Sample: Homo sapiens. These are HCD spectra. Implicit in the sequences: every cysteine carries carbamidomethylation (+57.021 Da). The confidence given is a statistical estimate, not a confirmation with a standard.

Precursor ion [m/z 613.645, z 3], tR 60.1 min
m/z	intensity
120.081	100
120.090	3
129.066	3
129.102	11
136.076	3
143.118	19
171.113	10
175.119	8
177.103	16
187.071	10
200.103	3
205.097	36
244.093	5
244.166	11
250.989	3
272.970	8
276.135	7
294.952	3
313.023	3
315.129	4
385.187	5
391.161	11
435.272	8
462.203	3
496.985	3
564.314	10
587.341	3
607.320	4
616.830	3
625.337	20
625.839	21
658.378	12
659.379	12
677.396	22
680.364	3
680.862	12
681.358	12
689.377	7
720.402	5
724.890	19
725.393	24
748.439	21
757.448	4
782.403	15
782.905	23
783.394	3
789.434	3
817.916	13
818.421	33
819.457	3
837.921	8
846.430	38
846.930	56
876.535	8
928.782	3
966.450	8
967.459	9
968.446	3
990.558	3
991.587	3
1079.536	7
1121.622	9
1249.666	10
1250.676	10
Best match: FGADAQGAMNKALELFR
Estimated probability: 99%
Modifications: none | Elemental formula: C81H127N23O24S | Intensity explained: 76% | Backbone bonds with an ion: 14 of 16 | Species: Homo sapiens | Precursor neutral mass: 1837.913 Da
Marked peaks:
120.081	imm(F)
129.066	internal-GA
175.119	y1
177.103	a2
187.071	internal-AD
200.103	internal-AQ
205.097	b2
244.093	internal-GAD
276.135	b3
315.129	internal-DAQ
391.161	b4
435.272	y3
462.203	b5
564.314	y4
616.830	y11-NH3²⁺
625.337	y11²⁺
625.839	y11²⁺ 13C
659.379	y5-H2O
677.396	y5
680.364	y12-H2O²⁺
680.862	y12-NH3²⁺
681.358	y12-NH3²⁺ 13C
689.377	y12²⁺
724.890	y13²⁺
725.393	y13²⁺ 13C
748.439	y6
782.403	y14²⁺
782.905	y14²⁺ 13C
817.916	y15²⁺
837.921	y16-NH3²⁺
846.430	y16²⁺
846.930	y16²⁺ 13C
876.535	y7
990.558	y8
1121.622	y9
1249.666	y11
1250.676	y11 13C